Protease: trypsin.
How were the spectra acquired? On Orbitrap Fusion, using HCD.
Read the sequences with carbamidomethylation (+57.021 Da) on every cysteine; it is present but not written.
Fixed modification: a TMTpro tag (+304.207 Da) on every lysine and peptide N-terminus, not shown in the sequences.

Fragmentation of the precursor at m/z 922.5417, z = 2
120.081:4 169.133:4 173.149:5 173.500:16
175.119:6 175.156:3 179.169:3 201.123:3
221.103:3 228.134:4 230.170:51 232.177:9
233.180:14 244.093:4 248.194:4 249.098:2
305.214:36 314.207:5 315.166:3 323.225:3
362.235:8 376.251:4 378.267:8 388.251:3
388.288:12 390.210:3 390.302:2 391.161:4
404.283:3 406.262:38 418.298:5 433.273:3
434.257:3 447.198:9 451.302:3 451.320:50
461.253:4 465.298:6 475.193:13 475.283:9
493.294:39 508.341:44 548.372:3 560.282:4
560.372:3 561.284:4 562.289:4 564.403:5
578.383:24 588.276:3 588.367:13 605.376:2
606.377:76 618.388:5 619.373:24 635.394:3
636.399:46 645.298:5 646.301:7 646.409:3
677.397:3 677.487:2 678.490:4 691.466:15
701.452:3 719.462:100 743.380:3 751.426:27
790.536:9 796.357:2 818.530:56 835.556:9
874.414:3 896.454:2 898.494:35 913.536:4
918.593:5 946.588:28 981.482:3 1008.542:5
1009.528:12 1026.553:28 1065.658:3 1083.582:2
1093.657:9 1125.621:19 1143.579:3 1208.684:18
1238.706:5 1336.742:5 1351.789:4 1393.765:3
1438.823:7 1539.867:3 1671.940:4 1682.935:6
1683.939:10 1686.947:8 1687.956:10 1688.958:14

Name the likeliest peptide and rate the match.
TSLLVQFDQGK
ID confidence: very strong

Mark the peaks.
719.462 b4, 606.377 b3, 818.530 b5, 451.320 y1, 636.399 y3, 508.341 y2, 493.294 b2, 406.262 b1, 305.214 whole tag, 898.494 y5, 946.588 b6, 1026.553 y6, 751.426 y4, 619.373 y3-NH3, 578.383 a3, 1125.621 y7, 1208.684 b8, 691.466 a4, 588.367 b3-H2O, 1009.528 y6-NH3, 475.283 b2-H2O, 790.536 a5, 1093.657 b7, 378.267 a1, 1438.823 y10, 465.298 a2, 918.593 a6, 618.388 y3-H2O, 1238.706 y8, 1336.742 b9, 314.207 int. SLL, 1008.542 y6-H2O, 244.093 int. DQ, 228.134 int. VQ, 913.536 precursor-H2O++, 1351.789 y9, 391.161 int. QFD, 120.081 immonium F, 1065.658 a7, 701.452 b4-H2O, 201.123 int. SL, 1393.765 b10

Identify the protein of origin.
small monomeric GTPase (Rab37, A0A8I6ALE4), residues 36 to 46.

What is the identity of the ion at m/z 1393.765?
m/z 1393.765, ion b10, the first 10 residues (TSLLVQFDQG), charge 1+.

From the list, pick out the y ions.
y1, y2, y3, y4, y5, y6, y7, y8, y9 and y10.